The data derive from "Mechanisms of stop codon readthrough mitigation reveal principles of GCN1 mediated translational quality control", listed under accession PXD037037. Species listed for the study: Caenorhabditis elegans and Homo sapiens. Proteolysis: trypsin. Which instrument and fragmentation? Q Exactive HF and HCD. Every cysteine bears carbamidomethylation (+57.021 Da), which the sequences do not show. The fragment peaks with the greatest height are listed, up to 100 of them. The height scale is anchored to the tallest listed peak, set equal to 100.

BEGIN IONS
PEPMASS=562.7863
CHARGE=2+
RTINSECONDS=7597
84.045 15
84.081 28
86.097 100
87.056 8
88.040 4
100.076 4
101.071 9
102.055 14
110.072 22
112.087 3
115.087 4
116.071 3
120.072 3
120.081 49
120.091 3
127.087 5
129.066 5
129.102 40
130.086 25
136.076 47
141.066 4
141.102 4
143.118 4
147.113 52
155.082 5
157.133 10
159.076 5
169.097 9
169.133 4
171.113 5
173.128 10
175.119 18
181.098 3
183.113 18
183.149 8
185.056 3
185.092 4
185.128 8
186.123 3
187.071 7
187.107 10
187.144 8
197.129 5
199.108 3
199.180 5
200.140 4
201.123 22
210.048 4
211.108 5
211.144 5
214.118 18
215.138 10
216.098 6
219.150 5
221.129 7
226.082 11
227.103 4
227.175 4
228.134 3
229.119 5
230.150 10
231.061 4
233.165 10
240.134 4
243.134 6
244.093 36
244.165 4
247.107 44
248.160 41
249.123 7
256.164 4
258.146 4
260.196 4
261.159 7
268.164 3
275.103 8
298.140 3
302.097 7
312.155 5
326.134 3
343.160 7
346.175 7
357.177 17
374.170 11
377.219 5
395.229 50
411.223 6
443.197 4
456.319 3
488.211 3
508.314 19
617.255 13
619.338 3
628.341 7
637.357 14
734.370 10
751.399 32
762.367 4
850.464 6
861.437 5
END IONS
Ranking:
- (-17.03)-QYVNEIFTK (prob. 0.99)
Modifications: cyclisation to pyroglutamate on the N-terminus; Chemical formula: C53H77N11O16; Monoisotopic mass: 1123.5550 Da; Precursor mass error: +2.7 ppm; Intensity explained: 70%; Bonds covered: 7 of 8; Precursor neutral mass: 1123.558 Da
Explained peaks: 84.05 -> a1; 84.08 -> immonium K-NH3; 86.10 -> immonium L/I; 87.06 -> immonium N; 101.07 -> immonium Q; 102.06 -> immonium E; 120.08 -> immonium F; 129.10 -> y1-H2O; 130.09 -> y1-NH3; 136.08 -> immonium Y; 147.11 -> y1; 186.12 -> VN-CO internal; 214.12 -> VN internal; 215.14 -> EI-CO internal; 216.10 -> NE-CO internal; 221.13 -> FT-CO internal; 226.08 -> NE-H2O internal; 230.15 -> y2-H2O; 233.17 -> IF-CO internal; 243.13 -> EI internal; 244.09 -> NE internal; 247.11 -> a2; 248.16 -> y2; 249.12 -> FT internal; 261.16 -> IF internal; 275.10 -> b2; 343.16 -> VNE internal; 346.18 -> a3; 357.18 -> NEI internal; 374.17 -> b3; 377.22 -> y3-H2O; 395.23 -> y3; 488.21 -> b4; 508.31 -> y4; 617.26 -> b5; 637.36 -> y5; 734.37 -> y6-NH3; 751.40 -> y6; 850.46 -> y7